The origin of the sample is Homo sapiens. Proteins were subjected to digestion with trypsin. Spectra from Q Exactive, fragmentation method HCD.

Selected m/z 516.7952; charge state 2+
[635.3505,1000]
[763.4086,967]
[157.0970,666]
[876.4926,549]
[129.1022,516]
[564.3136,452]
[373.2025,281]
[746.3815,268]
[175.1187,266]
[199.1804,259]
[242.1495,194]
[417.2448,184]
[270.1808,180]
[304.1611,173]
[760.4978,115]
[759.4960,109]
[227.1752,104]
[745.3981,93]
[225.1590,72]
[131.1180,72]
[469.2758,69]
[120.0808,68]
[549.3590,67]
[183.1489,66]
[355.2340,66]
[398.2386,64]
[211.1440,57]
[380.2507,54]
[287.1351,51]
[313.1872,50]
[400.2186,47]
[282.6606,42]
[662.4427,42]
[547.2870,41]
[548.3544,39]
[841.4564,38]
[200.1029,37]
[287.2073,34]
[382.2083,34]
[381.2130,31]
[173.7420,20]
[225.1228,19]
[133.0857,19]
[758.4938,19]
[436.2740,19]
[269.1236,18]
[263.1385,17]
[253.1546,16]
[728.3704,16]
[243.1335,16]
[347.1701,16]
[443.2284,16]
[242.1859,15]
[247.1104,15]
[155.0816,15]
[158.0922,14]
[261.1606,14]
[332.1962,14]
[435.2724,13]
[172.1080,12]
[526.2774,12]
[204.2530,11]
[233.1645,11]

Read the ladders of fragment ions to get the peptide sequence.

With a charge of 2+, the precursor at m/z 516.7952 amounts to 1031.576 Da as a neutral molecule.

y ladder, read from the C-terminal end, beginning with water plus a proton (19.018):
y1 175.1187: +156.1009 = R
y2 304.1611: +129.0424 = E
y3 417.2448: +113.0837 = L/I
y4 564.3136: +147.0688 = F
y5 635.3505: +71.0369 = A
y6 763.4086: +128.0581 = Q
y7 876.4926: +113.0840 = L/I
MH+ exceeds the last y ion by 156.09, corresponding to a gap that could be R, or G + V

b series read N-terminus first; origin at a proton (1.007):
b 157.0970: +156.0897 = a gap that could be R, or G + V
b 270.1808: +113.0838 = L/I
b 398.2386: +128.0578 = Q
b 469.2758: +71.0372 = A

Result: <gap 156.0897>LQAFLER, incomplete where a mass is shown. L = Leu or Ile.

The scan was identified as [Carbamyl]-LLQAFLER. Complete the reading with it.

- [Carbamyl]-L: calculated 156.090, observed 156.0897
The peptide's calculated mass is 1031.576 Da.

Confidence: 0.85
Peak assignments:
* 175.12 = y_1
* 304.16 = y_2
* 417.24 = y_3
* 564.31 = y_4
* 282.66 = y_4^2
* 635.35 = y_5
* 763.41 = y_6
* 382.21 = y_6^2
* 876.49 = y_7
* 157.10 = b_1
* 270.18 = b_2
* 398.24 = b_3
* 469.28 = b_4
* 158.09 = y_1-17
* 287.14 = y_2-17
* 400.22 = y_3-17
* 547.29 = y_4-17
* 745.40 = y_6-18
* 746.38 = y_6-17
* 373.20 = y_6-18^2
* 381.21 = b_3-17
* 129.10 = a_1
* 242.19 = a_2
* 172.11 = int(QA-28)
* 200.10 = int(QA)
* 225.12 = int(LE-18)
* 233.16 = int(FL-28)
* 242.15 = int(LQ)
* 243.13 = int(LE)
* 261.16 = int(FL)
* 313.19 = int(LQA)
* 332.20 = int(AFL)
* 347.17 = int(QAF)
* 120.08 = immonium F